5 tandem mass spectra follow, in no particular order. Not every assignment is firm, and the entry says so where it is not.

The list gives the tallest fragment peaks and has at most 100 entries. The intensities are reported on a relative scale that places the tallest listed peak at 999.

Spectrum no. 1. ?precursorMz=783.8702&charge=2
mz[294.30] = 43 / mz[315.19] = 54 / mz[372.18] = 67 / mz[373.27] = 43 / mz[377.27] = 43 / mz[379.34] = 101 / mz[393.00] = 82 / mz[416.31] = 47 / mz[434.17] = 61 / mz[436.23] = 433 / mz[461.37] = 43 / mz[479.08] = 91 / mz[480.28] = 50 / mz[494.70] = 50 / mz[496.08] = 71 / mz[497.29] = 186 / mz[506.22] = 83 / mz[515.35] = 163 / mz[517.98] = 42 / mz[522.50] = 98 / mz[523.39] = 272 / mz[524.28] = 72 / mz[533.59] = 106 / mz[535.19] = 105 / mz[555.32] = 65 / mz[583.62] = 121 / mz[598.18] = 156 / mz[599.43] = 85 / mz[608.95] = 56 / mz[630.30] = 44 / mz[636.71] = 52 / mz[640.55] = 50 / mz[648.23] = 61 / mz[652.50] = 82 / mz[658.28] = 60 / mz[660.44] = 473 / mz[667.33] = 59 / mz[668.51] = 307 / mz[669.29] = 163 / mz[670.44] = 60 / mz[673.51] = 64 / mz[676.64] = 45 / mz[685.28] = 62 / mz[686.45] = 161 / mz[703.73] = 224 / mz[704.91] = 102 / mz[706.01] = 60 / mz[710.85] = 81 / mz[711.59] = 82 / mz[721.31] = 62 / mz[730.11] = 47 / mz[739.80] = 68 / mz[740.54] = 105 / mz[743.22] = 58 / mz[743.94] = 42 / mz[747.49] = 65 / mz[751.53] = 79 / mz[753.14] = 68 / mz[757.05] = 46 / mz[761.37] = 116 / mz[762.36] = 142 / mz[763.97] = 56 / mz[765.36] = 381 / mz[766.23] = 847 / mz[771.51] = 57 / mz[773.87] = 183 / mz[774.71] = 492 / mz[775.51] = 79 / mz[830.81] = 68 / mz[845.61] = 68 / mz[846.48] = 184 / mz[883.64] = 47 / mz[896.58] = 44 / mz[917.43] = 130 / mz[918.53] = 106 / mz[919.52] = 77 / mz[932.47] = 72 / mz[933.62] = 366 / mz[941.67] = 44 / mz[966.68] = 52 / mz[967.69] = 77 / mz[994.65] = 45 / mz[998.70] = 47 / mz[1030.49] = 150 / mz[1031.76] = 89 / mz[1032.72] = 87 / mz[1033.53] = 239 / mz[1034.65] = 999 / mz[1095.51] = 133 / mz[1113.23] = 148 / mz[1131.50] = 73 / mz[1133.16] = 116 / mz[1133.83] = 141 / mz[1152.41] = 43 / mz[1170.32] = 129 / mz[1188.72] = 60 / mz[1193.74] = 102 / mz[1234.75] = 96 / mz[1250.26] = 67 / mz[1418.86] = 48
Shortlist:
  TGSSTVTSC(cam)MLGGFR(+6) (0.99)
Formula: C57[13C]6H105N19O23S2
Precursor mass error: -1.0 ppm
Bond coverage: 7 of 14
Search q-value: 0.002
Peak labels:
y(9): 1034.65
parent-H2O++: 774.71
y(8): 933.62
y(6)-H2O: 668.51
y(7): 846.48
b(6)-H2O: 515.35
y(6): 686.45
y(10): 1133.83
b(6): 533.59
y(11): 1234.75
y(5): 555.32
b(4)-H2O: 315.19
b(5)-H2O: 416.31
b(10)-H2O: 994.65
y(9)++: 517.98

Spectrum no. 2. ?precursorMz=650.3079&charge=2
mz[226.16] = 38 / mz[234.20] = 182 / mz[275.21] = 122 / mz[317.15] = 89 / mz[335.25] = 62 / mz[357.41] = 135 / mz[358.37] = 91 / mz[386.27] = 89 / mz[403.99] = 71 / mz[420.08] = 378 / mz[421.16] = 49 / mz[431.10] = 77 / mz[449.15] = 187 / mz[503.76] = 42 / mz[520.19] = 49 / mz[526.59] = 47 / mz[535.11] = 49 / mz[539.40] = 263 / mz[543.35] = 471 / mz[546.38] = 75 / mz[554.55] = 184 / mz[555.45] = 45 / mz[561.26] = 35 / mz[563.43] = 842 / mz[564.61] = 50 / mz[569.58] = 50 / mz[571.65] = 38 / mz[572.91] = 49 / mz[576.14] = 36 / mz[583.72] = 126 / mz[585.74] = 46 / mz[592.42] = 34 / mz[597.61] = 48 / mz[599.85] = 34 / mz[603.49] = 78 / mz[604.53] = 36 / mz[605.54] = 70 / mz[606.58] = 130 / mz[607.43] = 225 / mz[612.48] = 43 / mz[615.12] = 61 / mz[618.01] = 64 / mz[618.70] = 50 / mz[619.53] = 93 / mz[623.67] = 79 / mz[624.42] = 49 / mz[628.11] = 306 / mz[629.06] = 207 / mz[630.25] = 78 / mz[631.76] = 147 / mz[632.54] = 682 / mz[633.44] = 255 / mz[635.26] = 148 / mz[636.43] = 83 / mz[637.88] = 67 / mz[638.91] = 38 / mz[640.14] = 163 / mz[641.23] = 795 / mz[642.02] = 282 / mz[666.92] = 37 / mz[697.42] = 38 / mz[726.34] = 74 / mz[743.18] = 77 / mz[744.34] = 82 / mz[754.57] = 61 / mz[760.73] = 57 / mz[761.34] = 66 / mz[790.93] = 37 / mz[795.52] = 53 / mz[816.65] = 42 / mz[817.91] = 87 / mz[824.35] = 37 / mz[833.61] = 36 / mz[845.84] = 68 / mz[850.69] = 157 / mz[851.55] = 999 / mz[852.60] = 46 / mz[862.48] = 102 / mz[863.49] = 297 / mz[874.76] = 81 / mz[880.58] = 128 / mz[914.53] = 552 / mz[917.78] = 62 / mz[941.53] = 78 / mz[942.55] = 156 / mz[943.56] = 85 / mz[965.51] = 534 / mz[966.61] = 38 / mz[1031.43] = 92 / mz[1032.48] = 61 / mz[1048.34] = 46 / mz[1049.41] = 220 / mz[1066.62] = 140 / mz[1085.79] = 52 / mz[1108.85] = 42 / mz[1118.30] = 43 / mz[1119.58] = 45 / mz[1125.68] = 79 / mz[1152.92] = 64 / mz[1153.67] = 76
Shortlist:
  SSC(cam)NPTNLWSK(+6) (0.99)
Formula: C48[13C]6H84N16O19S
Precursor mass error: -0.6 ppm
Bond coverage: 5 of 10
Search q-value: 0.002
Peak labels:
y(7): 851.55
y(9)++: 563.43
parent-H2O++: 641.23
y(8): 965.51
y(4): 539.40
b(4): 449.15
b(3)-H2O: 317.15
b(7)-NH3: 744.34
y(9): 1125.68
b(4)-H2O: 431.10
b(5): 546.38
b(7): 761.34
b(3): 335.25
y(6): 754.57
y(7) isotope: 852.60
y(8) isotope: 966.61

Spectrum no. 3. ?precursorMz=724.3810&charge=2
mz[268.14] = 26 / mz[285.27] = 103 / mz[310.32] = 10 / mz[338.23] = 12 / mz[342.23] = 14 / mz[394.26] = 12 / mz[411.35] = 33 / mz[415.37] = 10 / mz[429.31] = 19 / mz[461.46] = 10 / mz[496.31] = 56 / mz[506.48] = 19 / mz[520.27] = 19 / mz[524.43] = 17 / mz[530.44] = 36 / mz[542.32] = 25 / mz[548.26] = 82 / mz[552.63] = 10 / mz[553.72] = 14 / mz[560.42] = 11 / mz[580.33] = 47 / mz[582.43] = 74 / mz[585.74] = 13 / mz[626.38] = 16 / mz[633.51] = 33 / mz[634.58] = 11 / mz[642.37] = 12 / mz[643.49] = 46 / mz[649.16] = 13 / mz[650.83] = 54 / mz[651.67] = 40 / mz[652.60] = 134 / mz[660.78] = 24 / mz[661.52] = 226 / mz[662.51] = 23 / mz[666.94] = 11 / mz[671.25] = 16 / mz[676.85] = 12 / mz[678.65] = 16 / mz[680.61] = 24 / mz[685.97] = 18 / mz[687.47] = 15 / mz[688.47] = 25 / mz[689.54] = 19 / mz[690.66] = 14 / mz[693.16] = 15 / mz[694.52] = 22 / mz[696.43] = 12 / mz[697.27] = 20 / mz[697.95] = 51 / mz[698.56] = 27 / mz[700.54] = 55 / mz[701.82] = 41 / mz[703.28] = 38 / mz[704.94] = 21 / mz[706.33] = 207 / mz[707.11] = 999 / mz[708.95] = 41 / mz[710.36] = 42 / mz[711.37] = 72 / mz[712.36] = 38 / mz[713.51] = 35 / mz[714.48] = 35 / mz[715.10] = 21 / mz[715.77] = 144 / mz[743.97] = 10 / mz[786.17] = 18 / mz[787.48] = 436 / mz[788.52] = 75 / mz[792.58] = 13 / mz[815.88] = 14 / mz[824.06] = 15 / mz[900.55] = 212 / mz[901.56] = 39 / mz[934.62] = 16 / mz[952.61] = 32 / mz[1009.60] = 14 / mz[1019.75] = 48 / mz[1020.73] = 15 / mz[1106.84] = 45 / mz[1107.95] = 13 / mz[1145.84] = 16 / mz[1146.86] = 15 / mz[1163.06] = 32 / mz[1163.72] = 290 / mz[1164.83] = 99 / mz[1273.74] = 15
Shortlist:
  FHGSLIGPHGTYR(+6) (0.99)
Formula: C60[13C]6H96N20O17
Precursor mass error: +0.7 ppm
Bond coverage: 4 of 12
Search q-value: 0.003
Peak labels:
y(11): 1163.72
parent-H2O++: 715.77
b(2): 285.27
y(11) isotope: 1164.83
y(11)++: 582.43
y(9): 1019.75
y(10): 1106.84
b(4)-H2O: 411.35
b(5): 542.32
b(7)-H2O: 694.52
y(9) isotope: 1020.73
y(10) isotope: 1107.95

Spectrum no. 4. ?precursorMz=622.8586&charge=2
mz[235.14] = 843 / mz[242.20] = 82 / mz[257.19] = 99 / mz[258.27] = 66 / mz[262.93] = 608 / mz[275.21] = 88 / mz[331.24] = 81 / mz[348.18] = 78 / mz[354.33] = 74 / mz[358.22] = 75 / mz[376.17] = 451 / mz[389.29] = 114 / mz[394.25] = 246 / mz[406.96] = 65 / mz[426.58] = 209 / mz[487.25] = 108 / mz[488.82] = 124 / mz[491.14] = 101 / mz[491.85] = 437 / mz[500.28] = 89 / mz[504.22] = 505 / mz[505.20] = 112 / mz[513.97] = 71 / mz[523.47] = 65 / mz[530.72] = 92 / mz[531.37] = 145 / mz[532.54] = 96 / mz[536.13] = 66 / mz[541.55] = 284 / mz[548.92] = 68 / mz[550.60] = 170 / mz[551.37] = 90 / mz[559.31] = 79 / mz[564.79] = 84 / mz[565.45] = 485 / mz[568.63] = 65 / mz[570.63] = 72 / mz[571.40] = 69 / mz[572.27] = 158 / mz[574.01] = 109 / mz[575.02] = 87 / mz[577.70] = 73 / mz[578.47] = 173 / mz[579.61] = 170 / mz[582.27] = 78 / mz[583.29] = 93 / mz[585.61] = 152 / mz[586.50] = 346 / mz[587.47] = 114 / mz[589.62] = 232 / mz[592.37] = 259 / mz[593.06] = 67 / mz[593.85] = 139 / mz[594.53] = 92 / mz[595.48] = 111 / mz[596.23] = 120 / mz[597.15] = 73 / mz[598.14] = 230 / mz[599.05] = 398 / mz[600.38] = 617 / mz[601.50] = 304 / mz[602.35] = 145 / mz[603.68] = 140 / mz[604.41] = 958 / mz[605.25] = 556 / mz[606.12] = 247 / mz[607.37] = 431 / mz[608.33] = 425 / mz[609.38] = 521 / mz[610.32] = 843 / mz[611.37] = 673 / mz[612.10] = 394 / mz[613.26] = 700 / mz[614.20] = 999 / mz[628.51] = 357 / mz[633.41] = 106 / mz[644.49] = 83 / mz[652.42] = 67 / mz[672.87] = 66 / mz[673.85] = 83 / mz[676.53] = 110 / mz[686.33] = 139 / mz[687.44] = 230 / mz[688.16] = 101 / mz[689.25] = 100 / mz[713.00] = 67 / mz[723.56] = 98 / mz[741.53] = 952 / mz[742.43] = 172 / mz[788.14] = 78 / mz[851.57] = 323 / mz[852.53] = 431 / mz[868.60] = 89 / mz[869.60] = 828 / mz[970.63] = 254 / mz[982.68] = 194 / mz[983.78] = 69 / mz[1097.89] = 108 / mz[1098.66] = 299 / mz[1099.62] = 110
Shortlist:
  DFIQIPHLQK(+6) (0.99)
Formula: C52[13C]6H91N15O15
Precursor mass error: +0.5 ppm
Bond coverage: 7 of 9
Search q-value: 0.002
Peak labels:
parent-H2O++: 614.20
y(6): 741.53
a(2): 235.14
y(7): 869.60
b(2): 262.93
b(4): 504.22
y(9)++: 565.45
b(3): 376.17
y(8)++: 491.85
y(5): 628.51
b(7): 851.57
y(3): 394.25
y(8): 982.68
y(6) isotope: 742.43
y(4): 531.37
b(4) isotope: 505.20
b(4)-NH3: 487.25
a(3): 348.18
b(3)-H2O: 358.22
y(8) isotope: 983.78

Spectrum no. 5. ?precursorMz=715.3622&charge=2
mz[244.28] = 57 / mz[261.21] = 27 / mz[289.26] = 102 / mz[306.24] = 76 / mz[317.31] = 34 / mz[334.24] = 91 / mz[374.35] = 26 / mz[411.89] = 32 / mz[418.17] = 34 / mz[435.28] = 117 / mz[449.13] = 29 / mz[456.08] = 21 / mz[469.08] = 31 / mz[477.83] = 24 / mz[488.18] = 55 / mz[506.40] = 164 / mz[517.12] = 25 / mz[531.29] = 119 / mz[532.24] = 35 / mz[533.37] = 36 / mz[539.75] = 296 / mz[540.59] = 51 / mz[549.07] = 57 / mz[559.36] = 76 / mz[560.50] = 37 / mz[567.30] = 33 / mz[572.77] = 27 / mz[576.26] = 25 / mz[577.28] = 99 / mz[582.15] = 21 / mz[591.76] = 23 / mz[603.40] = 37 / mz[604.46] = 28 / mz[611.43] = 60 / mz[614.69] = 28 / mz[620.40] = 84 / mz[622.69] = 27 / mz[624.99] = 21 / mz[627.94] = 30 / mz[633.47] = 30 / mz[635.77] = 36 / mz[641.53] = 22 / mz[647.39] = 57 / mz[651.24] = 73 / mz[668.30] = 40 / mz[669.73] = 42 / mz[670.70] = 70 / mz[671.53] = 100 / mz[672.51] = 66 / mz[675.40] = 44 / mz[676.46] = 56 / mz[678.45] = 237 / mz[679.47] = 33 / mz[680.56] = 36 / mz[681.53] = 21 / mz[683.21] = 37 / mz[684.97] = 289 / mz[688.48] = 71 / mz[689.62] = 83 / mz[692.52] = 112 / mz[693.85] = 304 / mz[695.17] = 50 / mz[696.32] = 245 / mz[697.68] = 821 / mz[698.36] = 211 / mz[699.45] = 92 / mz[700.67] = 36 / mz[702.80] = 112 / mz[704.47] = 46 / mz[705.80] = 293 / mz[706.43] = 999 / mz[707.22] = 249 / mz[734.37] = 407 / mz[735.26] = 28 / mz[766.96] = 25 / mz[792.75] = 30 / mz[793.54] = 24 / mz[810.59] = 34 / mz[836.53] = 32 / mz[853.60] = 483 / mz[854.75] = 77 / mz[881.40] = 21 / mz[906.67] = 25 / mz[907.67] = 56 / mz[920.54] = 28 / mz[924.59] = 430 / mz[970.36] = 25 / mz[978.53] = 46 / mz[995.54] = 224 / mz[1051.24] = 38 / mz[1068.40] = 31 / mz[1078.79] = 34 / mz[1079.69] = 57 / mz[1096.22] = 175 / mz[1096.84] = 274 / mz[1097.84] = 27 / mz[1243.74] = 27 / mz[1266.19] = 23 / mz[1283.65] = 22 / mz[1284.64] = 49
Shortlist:
  WFTAALNNGSTNK(+6) (0.50)
Peak labels:
parent-H2O++: 706.43
y(8): 853.60
y(9): 924.59
y(11): 1096.84
y(10): 995.54
b(4): 506.40
b(3): 435.28
b(5): 577.28
b(2): 334.24
y(8) isotope: 854.75
a(2): 306.24
b(5)-H2O: 559.36
y(11)-NH3: 1079.69
y(10)-NH3: 978.53
b(5)-H2O isotope: 560.50
y(8)-NH3: 836.53
y(12): 1243.74
y(11) isotope: 1097.84

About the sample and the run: organism=Saccharomyces cerevisiae. The study looks for older proteins that are asymmetrically kept by budding yeast mother cells during division. Cells were synchronized in G1 with alpha-factor mating pheromone, then grown through one cycle while newly made proteins were labelled with a stable isotope amino acid. Mother and daughter cells were then separated and analysed in three datasets, each split into fractions. Proteins were proteolysed with trypsin. Measured on LTQ Orbitrap. Fragment m/z values are accurate only to about 0.5.